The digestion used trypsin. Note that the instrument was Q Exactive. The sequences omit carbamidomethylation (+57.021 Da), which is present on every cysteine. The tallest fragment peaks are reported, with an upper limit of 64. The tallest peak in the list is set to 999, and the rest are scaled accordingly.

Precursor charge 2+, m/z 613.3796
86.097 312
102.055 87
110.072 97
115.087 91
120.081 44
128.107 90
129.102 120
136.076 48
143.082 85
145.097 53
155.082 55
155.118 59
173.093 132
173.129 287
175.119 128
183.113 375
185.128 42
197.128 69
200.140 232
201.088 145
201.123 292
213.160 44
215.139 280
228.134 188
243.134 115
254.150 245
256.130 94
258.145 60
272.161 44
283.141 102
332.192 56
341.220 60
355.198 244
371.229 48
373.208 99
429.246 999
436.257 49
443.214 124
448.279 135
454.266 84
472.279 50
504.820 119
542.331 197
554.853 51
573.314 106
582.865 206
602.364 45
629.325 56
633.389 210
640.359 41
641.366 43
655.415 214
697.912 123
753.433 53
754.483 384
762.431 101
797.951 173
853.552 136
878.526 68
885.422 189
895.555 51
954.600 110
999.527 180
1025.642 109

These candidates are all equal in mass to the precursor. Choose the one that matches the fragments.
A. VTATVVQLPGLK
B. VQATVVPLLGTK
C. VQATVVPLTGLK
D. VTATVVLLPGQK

D fits best. b and y ions matched to peaks: 9 for A, 1 for B, 1 for C and 12 for D.

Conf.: high
Assignments: 86.10 -> Imm-L/I | 129.10 -> y1-H2O | 145.10 -> internal TA-CO | 155.08 -> internal PG | 173.09 -> internal TA | 173.13 -> a2 | 183.11 -> b2-H2O | 201.12 -> b2 | 213.16 -> internal VL | 254.15 -> b3-H2O | 258.15 -> y2-NH3 | 272.16 -> b3 | 283.14 -> internal PGQ | 332.19 -> y3 | 355.20 -> b4-H2O | 371.23 -> internal ATVV | 373.21 -> b4 | 429.25 -> y4 | 454.27 -> b5-H2O | 472.28 -> b5 | 542.33 -> y5 | 655.42 -> y6 | 754.48 -> y7 | 853.55 -> y8 | 954.60 -> y9 | 1025.64 -> y10